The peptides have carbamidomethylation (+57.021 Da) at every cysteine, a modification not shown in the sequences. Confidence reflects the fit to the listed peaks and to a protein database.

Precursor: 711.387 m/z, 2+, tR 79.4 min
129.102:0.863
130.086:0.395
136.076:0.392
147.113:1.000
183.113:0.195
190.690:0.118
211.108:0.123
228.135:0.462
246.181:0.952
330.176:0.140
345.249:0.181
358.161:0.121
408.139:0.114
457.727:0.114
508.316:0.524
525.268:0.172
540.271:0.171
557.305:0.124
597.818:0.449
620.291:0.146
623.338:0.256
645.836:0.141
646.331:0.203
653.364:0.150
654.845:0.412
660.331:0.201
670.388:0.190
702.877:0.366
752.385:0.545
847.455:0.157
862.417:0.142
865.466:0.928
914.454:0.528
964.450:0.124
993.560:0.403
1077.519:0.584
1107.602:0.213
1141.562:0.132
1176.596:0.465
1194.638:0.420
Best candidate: LNSNKLEDYVVK (very high)
PTMs: none
Theoretical neutral mass: 1420.7562 Da
Source protein: Small ribosomal subunit protein bS1m (MRP51, Q02950)
Location: 171-182
Organism: Saccharomyces cerevisiae
Neutral mass: 1420.759 Da
Order not fixed by the main ion series: none
Labelled peaks:
ion	m/z
y1-H2O	129.10
y1-NH3	130.09
Imm-Y	136.08
y1	147.11
b2-NH3	211.11
b2	228.14
y2	246.18
internal-SNK	330.18
y3	345.25
internal-LED	358.16
internal-EDY	408.14
b8 2+	457.73
y4	508.32
b5-NH3	540.27
b5	557.31
y10 2+	597.82
y5	623.34
y11-H2O 2+	645.84
y11-NH3 2+	646.33
b6-NH3	653.36
y11 2+	654.85
b6	670.39
prec-NH3 2+	702.88
y6	752.39
y7-H2O	847.46
y7	865.47
b8	914.45
y8	993.56
b9	1077.52
y9	1107.60
b10	1176.60
y10	1194.64

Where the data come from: Organism of origin: Saccharomyces cerevisiae. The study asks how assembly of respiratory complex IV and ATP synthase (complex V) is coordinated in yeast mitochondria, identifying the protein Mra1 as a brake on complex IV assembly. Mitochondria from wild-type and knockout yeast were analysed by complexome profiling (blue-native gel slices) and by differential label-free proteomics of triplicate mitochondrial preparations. The sample: material: mitochondria. Enzymatic digestion was performed using trypsin. These spectra were measured on Orbitrap Exploris 480.